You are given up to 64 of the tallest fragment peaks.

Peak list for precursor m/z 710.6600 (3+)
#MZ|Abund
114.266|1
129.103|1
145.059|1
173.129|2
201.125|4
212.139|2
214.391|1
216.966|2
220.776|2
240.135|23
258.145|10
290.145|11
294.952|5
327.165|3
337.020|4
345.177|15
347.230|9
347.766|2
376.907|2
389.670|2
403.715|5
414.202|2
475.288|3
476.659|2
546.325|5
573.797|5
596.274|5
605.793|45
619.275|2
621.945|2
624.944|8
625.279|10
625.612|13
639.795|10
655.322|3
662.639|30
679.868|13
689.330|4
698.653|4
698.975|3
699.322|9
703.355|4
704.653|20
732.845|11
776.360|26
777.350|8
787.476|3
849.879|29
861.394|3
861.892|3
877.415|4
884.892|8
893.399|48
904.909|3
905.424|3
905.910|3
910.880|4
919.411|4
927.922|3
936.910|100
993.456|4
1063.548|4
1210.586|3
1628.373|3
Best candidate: GSISSM(ox)SSVSSVLDEKDDDR (good, 90%)
Modified residues: oxidation on M6
Calculated monoisotopic mass: 2128.9430 Da
Taxon: Homo sapiens
Peaks accounted for: 290.145 = y(2), 596.274 = y(10)++, 639.795 = y(11)++, 689.330 = y(12)++, 732.845 = y(13)++, 776.360 = y(14)++, 849.879 = y(15)++, 893.399 = y(16)++, 936.910 = y(17)++, 624.944 = y(17)+++, 993.456 = y(18)++, 662.639 = y(18)+++, 145.059 = b(2), 258.145 = b(3), 345.177 = b(4), 861.394 = y(16)-CH4SO++, 904.909 = y(17)-CH4SO++, 240.135 = b(3)-H2O, 327.165 = b(4)-H2O, 414.202 = b(5)-H2O, 704.653 = parent-H2O+++, 173.129 = internal SI-CO, 201.125 = internal SI, 625.279 = y(17)+++ isotope, 625.612 = y(17)+++ 2nd isotope, 861.892 = y(16)-CH4SO++ isotope

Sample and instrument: The sample was sourced from Homo sapiens. Proteins were proteolysed with trypsin. Fragmentation type: HCD.